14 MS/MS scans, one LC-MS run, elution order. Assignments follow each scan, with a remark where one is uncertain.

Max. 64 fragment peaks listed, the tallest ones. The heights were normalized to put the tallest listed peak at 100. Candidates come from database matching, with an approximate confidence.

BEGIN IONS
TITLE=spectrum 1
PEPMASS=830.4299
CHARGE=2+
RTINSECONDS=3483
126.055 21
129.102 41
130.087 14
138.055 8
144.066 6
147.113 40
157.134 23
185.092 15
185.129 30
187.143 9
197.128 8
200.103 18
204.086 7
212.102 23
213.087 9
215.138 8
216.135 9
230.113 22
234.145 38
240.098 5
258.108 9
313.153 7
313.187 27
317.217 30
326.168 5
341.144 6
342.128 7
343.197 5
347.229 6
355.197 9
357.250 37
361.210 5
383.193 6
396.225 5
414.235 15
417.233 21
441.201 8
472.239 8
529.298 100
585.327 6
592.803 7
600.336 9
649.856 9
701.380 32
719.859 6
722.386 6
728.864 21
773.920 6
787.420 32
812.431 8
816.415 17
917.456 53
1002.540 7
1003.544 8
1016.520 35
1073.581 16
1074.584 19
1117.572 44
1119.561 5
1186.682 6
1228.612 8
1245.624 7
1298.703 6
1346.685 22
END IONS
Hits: {"IAQTQTVTDTAPDGIK selected as M+1": "strong"}
Formula: C70H119N19O27
Theoretical neutral mass: 1657.8523 Da
Protein match: Integrin beta (NEMVEDRAFT_v1g80868, A7RGD5)
Measured neutral mass: 1658.845 Da (M+1 peak)
Peaks accounted for: 529.298 -> y5 | 917.456 -> y9 | 1117.572 -> y11 | 129.102 -> y1-H2O | 147.113 -> y1 | 1016.520 -> y10 | 701.380 -> y7 | 317.217 -> y3 | 185.129 -> b2 | 313.187 -> b3 | 157.134 -> a2 | 212.102 -> internal QT-H2O | 230.113 -> internal QT | 1346.685 -> y13 | 728.864 -> y14-H2O(2+) | 200.103 -> internal AQ | 816.415 -> y8 | 185.092 -> internal PD-CO | 414.235 -> b4 | 130.087 -> y1-NH3 | 600.336 -> y6 | 213.087 -> internal PD | 1228.612 -> y12-NH3 | 1245.624 -> y12 | 383.193 -> internal PDGI | 341.144 -> internal APDG | 396.225 -> b4-H2O

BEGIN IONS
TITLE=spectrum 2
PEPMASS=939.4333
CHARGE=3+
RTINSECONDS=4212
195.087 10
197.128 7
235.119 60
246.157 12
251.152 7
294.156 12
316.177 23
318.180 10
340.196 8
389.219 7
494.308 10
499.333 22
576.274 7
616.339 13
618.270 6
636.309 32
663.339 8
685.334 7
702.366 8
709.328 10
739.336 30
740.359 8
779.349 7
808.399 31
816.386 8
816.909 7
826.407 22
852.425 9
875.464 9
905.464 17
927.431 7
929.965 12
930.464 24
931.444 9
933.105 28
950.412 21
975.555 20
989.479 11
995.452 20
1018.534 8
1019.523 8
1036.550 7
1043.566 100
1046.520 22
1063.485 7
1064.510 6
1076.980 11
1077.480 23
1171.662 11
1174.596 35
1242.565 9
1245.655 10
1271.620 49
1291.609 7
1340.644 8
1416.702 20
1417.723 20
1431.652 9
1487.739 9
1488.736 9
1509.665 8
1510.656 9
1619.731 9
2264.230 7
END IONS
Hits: {"HPVTLDYPIC(cam)STC(cam)PQGHIYNSEAR selected as M+1": "very strong"}
Formula: C121H183N35O39S2
Theoretical neutral mass: 2814.2854 Da
Protein match: Uncharacterized protein (NEMVEDRAFT_v1g202195, A7RU40)
Measured neutral mass: 2815.278 Da (M+1 peak)
Peaks accounted for: 235.119 -> b2 | 1271.620 -> y11 | 636.309 -> y11(2+) | 808.399 -> b7-H2O | 739.336 -> y6 | 933.105 -> parent-H2O(3+) | 1077.480 -> y18(2+)+i | 316.177 -> b3-H2O | 826.407 -> b7 | 1046.520 -> y9 | 995.452 -> y17(2+) | 905.464 -> b8-H2O | 246.157 -> y2 | 1076.980 -> y18(2+) | 989.479 -> y8 | 195.087 -> internal GH | 852.425 -> y7 | 1431.652 -> y12 | 1619.731 -> y14 | 663.339 -> b6 | 1018.534 -> b9-H2O | 576.274 -> y5 | 251.152 -> internal HI | 1036.550 -> b9 | 197.128 -> internal PV

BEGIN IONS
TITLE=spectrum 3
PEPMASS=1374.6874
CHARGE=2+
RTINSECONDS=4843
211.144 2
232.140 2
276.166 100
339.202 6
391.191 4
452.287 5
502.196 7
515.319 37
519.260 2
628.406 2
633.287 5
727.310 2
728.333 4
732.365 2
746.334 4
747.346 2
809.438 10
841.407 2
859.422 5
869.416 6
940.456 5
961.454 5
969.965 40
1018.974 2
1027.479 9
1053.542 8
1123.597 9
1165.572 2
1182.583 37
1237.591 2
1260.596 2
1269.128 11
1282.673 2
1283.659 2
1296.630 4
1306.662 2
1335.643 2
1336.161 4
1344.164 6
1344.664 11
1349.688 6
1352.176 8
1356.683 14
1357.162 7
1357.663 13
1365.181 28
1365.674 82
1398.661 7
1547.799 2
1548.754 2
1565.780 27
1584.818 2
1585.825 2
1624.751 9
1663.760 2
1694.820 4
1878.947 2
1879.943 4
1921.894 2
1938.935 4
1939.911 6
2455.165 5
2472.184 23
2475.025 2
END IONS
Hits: {"LPLQIEDASRPETDELAHVNQDTR selected as M+1": "very strong"}
Formula: C115H187N35O43
Theoretical neutral mass: 2746.3522 Da
Protein match: Aspartate--tRNA ligase, cytoplasmic (NEMVEDRAFT_v1g205625, A7S265)
Measured neutral mass: 2747.360 Da (M+1 peak)
Peaks accounted for: 276.166 -> y2 | 1365.674 -> parent-NH3(2+) | 969.965 -> y17(2+) | 1182.583 -> y10 | 1365.181 -> parent-H2O(2+) | 1565.780 -> b14 | 2472.184 -> b22 | 1269.128 -> y22(2+) | 809.438 -> b7 | 1624.751 -> y14 | 1123.597 -> b10 | 1027.479 -> y18(2+) | 1053.542 -> y9 | 1398.661 -> y12 | 1349.688 -> b12 | 869.416 -> y7 | 339.202 -> internal PLQ | 940.456 -> y8 | 452.287 -> b4 | 2455.165 -> b22-NH3 | 961.454 -> y17-NH3(2+) | 633.287 -> y5 | 1879.943 -> b17+i | 1938.935 -> y17 | 1694.820 -> b15 | 391.191 -> y3 | 211.144 -> b2 | 1878.947 -> b17 | 1165.572 -> y10-NH3 | 1018.974 -> y18-NH3(2+) | 1921.894 -> y17-NH3 | 1548.754 -> b14-NH3 | 1260.596 -> y22-NH3(2+) | 732.365 -> y6

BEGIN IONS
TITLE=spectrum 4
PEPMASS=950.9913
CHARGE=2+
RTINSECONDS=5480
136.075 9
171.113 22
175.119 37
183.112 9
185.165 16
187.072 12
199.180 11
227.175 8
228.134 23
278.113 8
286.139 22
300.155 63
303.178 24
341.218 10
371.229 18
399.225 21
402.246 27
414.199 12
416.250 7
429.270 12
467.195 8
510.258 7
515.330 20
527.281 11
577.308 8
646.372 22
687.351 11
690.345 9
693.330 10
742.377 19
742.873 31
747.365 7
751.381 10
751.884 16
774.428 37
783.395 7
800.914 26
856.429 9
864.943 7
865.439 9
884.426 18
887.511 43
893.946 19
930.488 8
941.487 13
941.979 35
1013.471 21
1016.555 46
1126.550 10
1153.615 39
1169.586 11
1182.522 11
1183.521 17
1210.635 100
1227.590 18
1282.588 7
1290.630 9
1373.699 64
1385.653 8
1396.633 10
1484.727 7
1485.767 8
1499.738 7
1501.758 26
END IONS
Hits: {"IGEVQYGHEIQMLVQR selected as M+1": "very strong"}
Formula: C83H134N24O25S
Theoretical neutral mass: 1898.9673 Da
Protein match: K Homology domain-containing protein (NEMVEDRAFT_v1g170326, A7SGC0)
Measured neutral mass: 1899.968 Da (M+1 peak)
Peaks accounted for: 1210.635 -> y10 | 1373.699 -> y11 | 300.155 -> b3 | 1016.555 -> y8 | 887.511 -> y7 | 1153.615 -> y9 | 774.428 -> y6 | 175.119 -> y1 | 941.979 -> parent-NH3(2+) | 742.873 -> y12-NH3(2+) | 402.246 -> y3 | 800.914 -> y13(2+) | 1501.758 -> y12 | 303.178 -> y2 | 228.134 -> internal VQ | 171.113 -> b2 | 286.139 -> internal GEV | 646.372 -> y5 | 399.225 -> b4 | 1013.471 -> b9 | 515.330 -> y4 | 893.946 -> y15(2+) | 742.377 -> y12-H2O(2+) | 371.229 -> a4 | 884.426 -> b8 | 751.884 -> y12(2+)+i | 941.487 -> parent-H2O(2+) | 187.072 -> internal GE | 414.199 -> internal GEVQ | 527.281 -> b5 | 687.351 -> y11(2+) | 1126.550 -> b10 | 751.381 -> y12(2+) | 341.218 -> internal LVQ | 693.330 -> b12(2+) | 865.439 -> y14(2+) | 136.075 -> imm(Y) | 856.429 -> y14-H2O(2+) | 690.345 -> b6 | 1385.653 -> b12 | 577.308 -> y9(2+) | 1484.727 -> y12-NH3 | 747.365 -> b7 | 510.258 -> b5-NH3

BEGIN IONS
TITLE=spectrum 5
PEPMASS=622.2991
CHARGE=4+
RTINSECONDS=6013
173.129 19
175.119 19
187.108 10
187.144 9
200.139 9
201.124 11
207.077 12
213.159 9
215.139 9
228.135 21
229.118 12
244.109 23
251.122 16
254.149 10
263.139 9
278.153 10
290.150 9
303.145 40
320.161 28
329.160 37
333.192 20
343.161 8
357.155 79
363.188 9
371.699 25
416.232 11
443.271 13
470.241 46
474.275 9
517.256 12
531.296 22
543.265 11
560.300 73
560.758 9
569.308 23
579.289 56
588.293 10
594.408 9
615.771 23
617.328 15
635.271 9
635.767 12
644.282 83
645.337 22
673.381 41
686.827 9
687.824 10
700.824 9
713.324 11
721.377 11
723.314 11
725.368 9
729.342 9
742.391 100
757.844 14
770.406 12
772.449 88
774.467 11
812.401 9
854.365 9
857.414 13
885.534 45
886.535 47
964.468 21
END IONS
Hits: {"DGLHYHMTFQGINLDPNGPVMK selected as M+2": "strong", "DGLHYHMTFQGIN(deam)LDPNGPVMK selected as M+1": "very weak"}
Formula: C110H166N30O32S2
Theoretical neutral mass: 2483.1726 Da
Protein match: Uncharacterized protein (NEMVEDRAFT_v1g205348, A7S1H5)
Measured neutral mass: 2485.167 Da (M+2 peak)
Peaks accounted for (top candidate): 742.391 -> y7 | 644.282 -> b11(2+) | 371.699 -> y7(2+) | 615.771 -> b10(2+) | 645.337 -> y6 | 531.296 -> y5 | 757.844 -> b13(2+) | 857.414 -> y8 | 635.767 -> b11-NH3(2+) | 543.265 -> b14(3+) | 723.314 -> b6 | 278.153 -> y2 | 254.149 -> internal GPV | 635.271 -> b11-H2O(2+) | 474.275 -> y4 | 725.368 -> y7-NH3 | 700.824 -> b12(2+) | 363.188 -> y7-NH3(2+) | 854.365 -> b7 | 343.161 -> internal NLD

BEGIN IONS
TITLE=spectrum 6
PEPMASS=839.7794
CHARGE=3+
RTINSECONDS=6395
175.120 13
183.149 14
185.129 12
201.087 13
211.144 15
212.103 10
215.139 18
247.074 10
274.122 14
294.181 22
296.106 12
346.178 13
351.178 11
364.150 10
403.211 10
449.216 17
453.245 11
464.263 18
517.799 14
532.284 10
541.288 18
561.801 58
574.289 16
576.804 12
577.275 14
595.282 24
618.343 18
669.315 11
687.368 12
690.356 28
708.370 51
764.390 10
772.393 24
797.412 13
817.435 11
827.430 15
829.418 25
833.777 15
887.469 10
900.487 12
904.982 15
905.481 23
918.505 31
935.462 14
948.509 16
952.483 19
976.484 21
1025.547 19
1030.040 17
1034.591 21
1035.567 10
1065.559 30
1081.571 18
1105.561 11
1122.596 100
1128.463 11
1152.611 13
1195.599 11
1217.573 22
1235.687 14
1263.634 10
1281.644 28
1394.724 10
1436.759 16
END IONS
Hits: {"ELSHQLPLYAELPNDKNFLFK selected as M+1": "very strong"}
Formula: C118H178N28O33
Theoretical neutral mass: 2515.3111 Da
Protein match: Maestro heat-like repeat-containing protein family member 1 (NEMVEDRAFT_v1g89449, A7RPZ1)
Measured neutral mass: 2516.316 Da (M+1 peak)
Peaks accounted for: 1122.596 -> y9 | 561.801 -> y9(2+) | 708.370 -> b6 | 918.505 -> b8 | 690.356 -> b6-H2O | 1281.644 -> b11 | 595.282 -> b5 | 905.481 -> y15(2+)+i | 294.181 -> y2 | 1025.547 -> y8 | 541.288 -> b9(2+) | 1081.571 -> b9 | 618.343 -> y10(2+) | 215.139 -> a2 | 449.216 -> b4-H2O | 574.289 -> internal PLYAE | 904.982 -> y15(2+) | 211.144 -> internal LP | 833.777 -> parent-NH3(3+) | 183.149 -> internal LP-CO | 577.275 -> b5-H2O | 1235.687 -> y10 | 1152.611 -> b10 | 201.087 -> internal AE | 346.178 -> b6-NH3(2+) | 900.487 -> b8-H2O | 687.368 -> internal PLYAEL | 576.804 -> b10(2+) | 1105.561 -> y9-NH3 | 1394.724 -> b12 | 403.211 -> b7(2+) | 532.284 -> b9-H2O(2+) | 1263.634 -> b11-H2O | 364.150 -> internal YAE | 212.103 -> internal PN

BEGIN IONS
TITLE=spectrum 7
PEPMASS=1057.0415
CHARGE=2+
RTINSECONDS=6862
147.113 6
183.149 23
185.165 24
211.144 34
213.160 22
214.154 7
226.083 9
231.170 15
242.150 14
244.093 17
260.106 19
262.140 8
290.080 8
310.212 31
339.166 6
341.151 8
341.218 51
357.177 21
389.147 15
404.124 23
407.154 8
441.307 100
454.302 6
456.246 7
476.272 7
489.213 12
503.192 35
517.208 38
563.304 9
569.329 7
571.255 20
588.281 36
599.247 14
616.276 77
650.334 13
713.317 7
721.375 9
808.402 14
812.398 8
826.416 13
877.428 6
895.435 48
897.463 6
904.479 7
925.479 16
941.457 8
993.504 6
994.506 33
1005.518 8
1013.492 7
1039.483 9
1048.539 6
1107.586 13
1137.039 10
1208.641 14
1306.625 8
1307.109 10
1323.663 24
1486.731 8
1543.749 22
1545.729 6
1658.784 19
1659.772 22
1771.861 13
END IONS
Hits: {"VIQLDGYDTLVSSASSTLDK selected as M+1": "very strong"}
Formula: C91H150N22O35
Theoretical neutral mass: 2111.0634 Da
Protein match: VWFA domain-containing protein (NEMVEDRAFT_v1g202566, A7RV23)
Measured neutral mass: 2112.068 Da (M+1 peak)
Peaks accounted for: 341.218 -> b3 | 895.435 -> y9 | 994.506 -> y10 | 185.165 -> a2 | 1323.663 -> y13 | 213.160 -> b2 | 1543.749 -> y15 | 357.177 -> internal QLD | 1658.784 -> y16 | 1208.641 -> y12 | 808.402 -> y8 | 650.334 -> y6 | 1107.586 -> y11 | 1771.861 -> y17 | 721.375 -> y7 | 563.304 -> y5 | 1486.731 -> y14 | 941.457 -> y18-H2O(2+) | 262.140 -> y2 | 476.272 -> y4 | 569.329 -> b5 | 877.428 -> y9-H2O | 454.302 -> b4 | 147.113 -> y1

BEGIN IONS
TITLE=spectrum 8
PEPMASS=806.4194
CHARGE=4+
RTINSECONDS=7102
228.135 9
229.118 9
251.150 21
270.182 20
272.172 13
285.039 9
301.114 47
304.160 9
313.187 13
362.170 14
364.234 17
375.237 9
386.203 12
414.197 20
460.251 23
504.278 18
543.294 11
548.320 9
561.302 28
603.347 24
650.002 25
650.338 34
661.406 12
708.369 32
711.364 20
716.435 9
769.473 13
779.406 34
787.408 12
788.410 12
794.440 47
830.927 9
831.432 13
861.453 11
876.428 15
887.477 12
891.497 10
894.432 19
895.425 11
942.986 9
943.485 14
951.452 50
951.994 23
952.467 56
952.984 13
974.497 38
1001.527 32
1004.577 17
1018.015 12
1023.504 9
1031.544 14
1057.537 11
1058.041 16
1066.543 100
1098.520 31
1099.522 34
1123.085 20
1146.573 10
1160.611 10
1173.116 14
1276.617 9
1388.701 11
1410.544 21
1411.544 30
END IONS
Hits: {"AVVFDMGGVVIPSPEATFNKFEDQQKLPR selected as M+3": "strong"}
Formula: C146H227N37O43S
Theoretical neutral mass: 3218.6434 Da
Protein match: Acyl-CoA dehydrogenase family member 10 (NEMVEDRAFT_v1g102677, A7S305)
Measured neutral mass: 3221.648 Da (M+3 peak)
Peaks accounted for: 1066.543 -> y18(2+) | 974.497 -> y16(2+) | 650.338 -> y16(3+)+i | 650.002 -> y16(3+) | 270.182 -> b3 | 1123.085 -> y19(2+) | 711.364 -> y18(3+) | 1058.041 -> y18-H2O(2+)+i | 876.428 -> b9 | 362.170 -> internal VFD | 272.172 -> y2 | 769.473 -> y6 | 313.187 -> internal GGVV | 1018.015 -> y17(2+) | 1057.537 -> y18-H2O(2+) | 861.453 -> y14(2+) | 1160.611 -> y9

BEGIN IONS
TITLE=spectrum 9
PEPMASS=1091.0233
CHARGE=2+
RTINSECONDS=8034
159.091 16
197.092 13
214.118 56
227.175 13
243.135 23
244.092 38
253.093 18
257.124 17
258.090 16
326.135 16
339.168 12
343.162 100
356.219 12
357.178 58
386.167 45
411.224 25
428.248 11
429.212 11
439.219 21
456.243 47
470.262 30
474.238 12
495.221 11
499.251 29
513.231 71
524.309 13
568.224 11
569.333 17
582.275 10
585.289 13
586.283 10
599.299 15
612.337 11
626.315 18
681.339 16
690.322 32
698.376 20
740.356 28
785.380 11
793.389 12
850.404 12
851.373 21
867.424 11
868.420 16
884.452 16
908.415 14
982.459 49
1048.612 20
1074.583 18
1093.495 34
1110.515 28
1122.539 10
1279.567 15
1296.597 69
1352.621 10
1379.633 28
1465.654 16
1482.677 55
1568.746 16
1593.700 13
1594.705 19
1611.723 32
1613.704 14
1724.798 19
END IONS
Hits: {"VNELLEWWQNQNIHDEL selected as M+1": "very strong"}
Formula: C98H142N26O31
Theoretical neutral mass: 2179.0334 Da
Protein match: Superoxide dismutase (NEMVEDRAFT_v1g94316, A7RUV6)
Measured neutral mass: 2180.032 Da (M+1 peak)
Peaks accounted for: 343.162 -> b3 | 513.231 -> y4 | 1296.597 -> y10 | 357.178 -> internal NEL | 214.118 -> b2 | 1482.677 -> y11 | 982.459 -> y8 | 456.243 -> b4 | 244.092 -> internal NE | 1093.495 -> y9-NH3 | 1611.723 -> y12 | 470.262 -> internal NELL | 1110.515 -> y9 | 740.356 -> y6 | 243.135 -> y2-H2O | 439.219 -> b4-NH3 | 698.376 -> b6 | 1594.705 -> y12-NH3 | 1724.798 -> y13 | 626.315 -> y5 | 253.093 -> internal HD | 569.333 -> b5 | 868.420 -> y7 | 884.452 -> b7 | 326.135 -> b3-NH3 | 1465.654 -> y11-NH3 | 681.339 -> b6-NH3 | 159.091 -> imm(W) | 1279.567 -> y10-NH3 | 227.175 -> internal LL | 1593.700 -> y12-H2O | 197.092 -> b2-NH3 | 356.219 -> internal ELL | 850.404 -> y7-H2O | 339.168 -> internal NEL-H2O | 867.424 -> b7-NH3 | 428.248 -> a4 | 495.221 -> y4-H2O | 429.212 -> internal LEW

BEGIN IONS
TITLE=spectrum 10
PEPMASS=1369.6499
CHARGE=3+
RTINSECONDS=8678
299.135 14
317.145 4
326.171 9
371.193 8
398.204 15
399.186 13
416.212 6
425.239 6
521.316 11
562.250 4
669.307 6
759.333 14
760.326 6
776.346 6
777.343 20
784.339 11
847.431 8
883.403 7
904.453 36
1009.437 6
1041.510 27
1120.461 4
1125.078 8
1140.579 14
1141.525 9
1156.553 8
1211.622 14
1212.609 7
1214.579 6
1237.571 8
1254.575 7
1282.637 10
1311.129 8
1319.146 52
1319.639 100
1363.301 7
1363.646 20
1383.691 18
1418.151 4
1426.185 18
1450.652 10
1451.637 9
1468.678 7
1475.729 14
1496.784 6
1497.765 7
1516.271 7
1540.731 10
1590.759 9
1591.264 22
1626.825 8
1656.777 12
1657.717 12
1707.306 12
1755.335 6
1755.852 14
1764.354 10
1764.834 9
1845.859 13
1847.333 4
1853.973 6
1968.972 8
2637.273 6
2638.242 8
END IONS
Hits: {"QSTVYNTMTEVDVPIDVEDDVEEITAAVHGPNDQFVK selected as M+2": "very strong"}
Formula: C177H274N44O66S
Theoretical neutral mass: 4103.9158 Da
Protein match: Calponin-homology (CH) domain-containing protein (NEMVEDRAFT_v1g240553, A7RTE6)
Measured neutral mass: 4105.928 Da (M+2 peak)
Peaks accounted for: 1319.639 -> y24(2+)+i | 1319.146 -> y24(2+) | 904.453 -> y8 | 1041.510 -> y9 | 1591.264 -> y29(2+)+i | 1363.646 -> parent-NH3(3+)+i | 777.343 -> b7-NH3 | 1383.691 -> y13 | 1426.185 -> y26(2+) | 398.204 -> b4-H2O | 1211.622 -> y11 | 1140.579 -> y10 | 299.135 -> b3-H2O | 1475.729 -> y27(2+) | 399.186 -> b4-NH3 | 521.316 -> y4 | 1450.652 -> b13-H2O | 1282.637 -> y12 | 326.171 -> internal PID | 1590.759 -> y29(2+) | 1451.637 -> b13-NH3 | 847.431 -> y7 | 1968.972 -> y18 | 1156.553 -> y21(2+) | 1363.301 -> parent-NH3(3+) | 1254.575 -> b11 | 1468.678 -> b13 | 669.307 -> internal PIDVED | 425.239 -> internal DVPI | 1009.437 -> b9-NH3 | 1496.784 -> y14 | 1853.973 -> y17 | 2637.273 -> y24 | 776.346 -> b7-H2O | 416.212 -> b4 | 1755.335 -> y32-NH3(2+) | 562.250 -> b5-NH3 | 317.145 -> b3

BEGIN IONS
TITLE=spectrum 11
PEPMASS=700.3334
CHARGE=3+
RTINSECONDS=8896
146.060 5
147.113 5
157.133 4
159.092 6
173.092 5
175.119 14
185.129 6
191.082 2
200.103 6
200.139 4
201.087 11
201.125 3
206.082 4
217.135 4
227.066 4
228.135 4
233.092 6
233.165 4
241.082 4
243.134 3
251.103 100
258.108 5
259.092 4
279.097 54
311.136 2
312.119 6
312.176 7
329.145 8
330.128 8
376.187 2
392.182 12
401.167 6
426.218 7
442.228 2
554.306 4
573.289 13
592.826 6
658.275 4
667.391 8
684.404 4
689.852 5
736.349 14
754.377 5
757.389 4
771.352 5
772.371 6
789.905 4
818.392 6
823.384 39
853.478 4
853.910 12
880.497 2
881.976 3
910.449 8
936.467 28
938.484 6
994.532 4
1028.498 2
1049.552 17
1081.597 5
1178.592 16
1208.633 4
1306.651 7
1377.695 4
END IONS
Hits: {"DYLAEEAQELLSYFNHR selected as M+1": "very strong"}
Formula: C94H136N24O31
Theoretical neutral mass: 2096.9803 Da
Protein match: AAA+ ATPase domain-containing protein (NEMVEDRAFT_v1g171736, A7SKZ5)
Measured neutral mass: 2097.978 Da (M+1 peak)
Peaks accounted for: 251.103 -> a2 | 279.097 -> b2 | 823.384 -> y6 | 936.467 -> y7 | 1049.552 -> y8 | 1178.592 -> y9 | 175.119 -> y1 | 736.349 -> y5 | 573.289 -> y4 | 853.910 -> y14(2+) | 392.182 -> b3 | 201.087 -> internal AE | 910.449 -> y15(2+) | 330.128 -> internal AEE | 329.145 -> internal EAQ | 312.176 -> y2 | 426.218 -> y3 | 1306.651 -> y10 | 185.129 -> internal LA | 401.167 -> internal AEEA | 818.392 -> y13(2+) | 200.103 -> internal AQ | 312.119 -> internal AEE-H2O | 258.108 -> internal QE | 173.092 -> internal AE-CO | 259.092 -> internal EE | 157.133 -> internal LA-CO | 241.082 -> internal EE-H2O | 1377.695 -> y11 | 243.134 -> internal EL | 201.125 -> internal LS | 311.136 -> internal EAQ-H2O | 442.228 -> internal AQEL

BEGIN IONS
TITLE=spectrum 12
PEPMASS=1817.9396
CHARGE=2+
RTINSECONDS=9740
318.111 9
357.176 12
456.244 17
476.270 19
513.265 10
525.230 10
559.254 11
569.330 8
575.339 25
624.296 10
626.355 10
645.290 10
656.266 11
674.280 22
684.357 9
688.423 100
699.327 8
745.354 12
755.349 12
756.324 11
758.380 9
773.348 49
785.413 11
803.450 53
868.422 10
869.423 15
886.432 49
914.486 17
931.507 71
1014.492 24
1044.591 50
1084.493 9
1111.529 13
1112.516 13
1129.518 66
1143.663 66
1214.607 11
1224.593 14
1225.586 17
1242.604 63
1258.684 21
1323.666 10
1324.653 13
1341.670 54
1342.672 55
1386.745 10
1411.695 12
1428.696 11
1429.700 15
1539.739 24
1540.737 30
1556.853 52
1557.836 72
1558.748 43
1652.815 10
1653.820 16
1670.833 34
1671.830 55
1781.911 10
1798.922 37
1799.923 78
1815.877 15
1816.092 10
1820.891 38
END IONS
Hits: {"M(ox)QFLGYHLNIAEVGARMEGLQDVIQDIVSEIK selected as M+2": "moderate", "MQFLGYHLNIAEVGARM(ox)EGLQDVIQDIVSEIK selected as M+2": "very weak"}
Protein match: Vitellogenin (NEMVEDRAFT_v1g205229, A7S177)
Measured neutral mass: 3633.865 Da (M+2 peak)
Peaks accounted for (top candidate): 688.423 -> y6 | 931.507 -> y8 | 1143.663 -> y10 | 1342.672 -> b24-H2O(2+) | 803.450 -> y7 | 1556.853 -> y14 | 1044.591 -> y9 | 575.339 -> y5 | 1258.684 -> y11 | 476.270 -> y4 | 456.244 -> internal LQDV | 914.486 -> y8-NH3 | 357.176 -> internal LQD | 1386.745 -> y12 | 318.111 -> internal MEG

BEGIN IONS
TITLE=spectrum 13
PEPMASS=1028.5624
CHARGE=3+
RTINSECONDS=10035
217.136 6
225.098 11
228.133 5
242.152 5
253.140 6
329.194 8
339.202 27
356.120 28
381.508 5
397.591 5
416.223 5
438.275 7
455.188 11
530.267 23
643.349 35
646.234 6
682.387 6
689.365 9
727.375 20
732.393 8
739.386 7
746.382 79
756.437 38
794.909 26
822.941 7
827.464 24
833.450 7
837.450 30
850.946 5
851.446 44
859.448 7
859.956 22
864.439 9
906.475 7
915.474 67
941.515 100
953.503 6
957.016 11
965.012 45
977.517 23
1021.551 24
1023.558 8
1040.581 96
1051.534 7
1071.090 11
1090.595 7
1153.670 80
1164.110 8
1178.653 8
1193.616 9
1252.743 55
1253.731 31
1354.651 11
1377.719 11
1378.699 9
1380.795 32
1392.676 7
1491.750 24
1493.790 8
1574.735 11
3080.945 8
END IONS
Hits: {"HSFEIIHLLTGENPLQVLVNAIINSGPR selected as M+2": "very strong"}
Formula: C139H225N39O40
Theoretical neutral mass: 3080.6771 Da
Protein match: Small ribosomal subunit protein uS7 domain-containing protein (NEMVEDRAFT_v1g160743, A7RMZ3)
Measured neutral mass: 3082.665 Da (M+2 peak)
Peaks accounted for: 941.515 -> y9 | 1040.581 -> y10 | 1153.670 -> y11 | 746.382 -> b13(2+) | 915.474 -> b16(2+) | 1252.743 -> y12 | 965.012 -> b17(2+) | 851.446 -> b15(2+) | 756.437 -> y7 | 643.349 -> y6 | 1380.795 -> y13 | 339.202 -> internal PLQ | 794.909 -> b14(2+) | 1491.750 -> b13 | 1021.551 -> b18(2+) | 827.464 -> y8 | 977.517 -> b8 | 530.267 -> y5 | 727.375 -> b6 | 1377.719 -> b12 | 225.098 -> b2 | 1071.090 -> b19(2+) | 864.439 -> b7 | 689.365 -> b12(2+) | 1023.558 -> y10-NH3 | 329.194 -> y3 | 906.475 -> b16-H2O(2+) | 1090.595 -> b9 | 682.387 -> y13-NH3(2+) | 416.223 -> y4 | 242.152 -> internal LQ | 228.133 -> internal QV

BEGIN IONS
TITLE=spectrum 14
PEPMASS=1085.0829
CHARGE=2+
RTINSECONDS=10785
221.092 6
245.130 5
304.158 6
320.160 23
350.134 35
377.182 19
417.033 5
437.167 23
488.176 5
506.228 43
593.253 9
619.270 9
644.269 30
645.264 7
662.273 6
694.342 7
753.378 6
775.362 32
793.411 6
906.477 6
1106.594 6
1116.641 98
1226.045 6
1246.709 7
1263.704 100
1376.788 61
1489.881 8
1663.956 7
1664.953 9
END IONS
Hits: {"(carb)-IYGESSLIFPLLVAETFAR": "strong"}
Formula: C102H157N23O29
Theoretical neutral mass: 2168.1518 Da
Protein match: deoxyhypusine synthase (NEMVEDRAFT_v1g172583, A7SNR4)
Measured neutral mass: 2168.151 Da
Peaks accounted for: 1263.704 -> y11 | 1116.641 -> y10 | 1376.788 -> y12 | 506.228 -> b4 | 350.134 -> internal YGE | 775.362 -> b7-H2O | 437.167 -> internal YGES | 320.160 -> b2 | 377.182 -> b3 | 1664.953 -> y15+i | 593.253 -> b5 | 1489.881 -> y13 | 1663.956 -> y15 | 694.342 -> y6 | 793.411 -> y7 | 662.273 -> b6-H2O | 221.092 -> internal YG | 245.130 -> internal FP

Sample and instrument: The sample material stems from Nematostella vectensis. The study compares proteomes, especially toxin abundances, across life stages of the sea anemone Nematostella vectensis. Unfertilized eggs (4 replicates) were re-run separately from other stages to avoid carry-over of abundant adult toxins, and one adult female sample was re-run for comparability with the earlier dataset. Enzyme used for proteolysis: trypsin. Mass spectrometer Q Exactive, fragmentation HCD.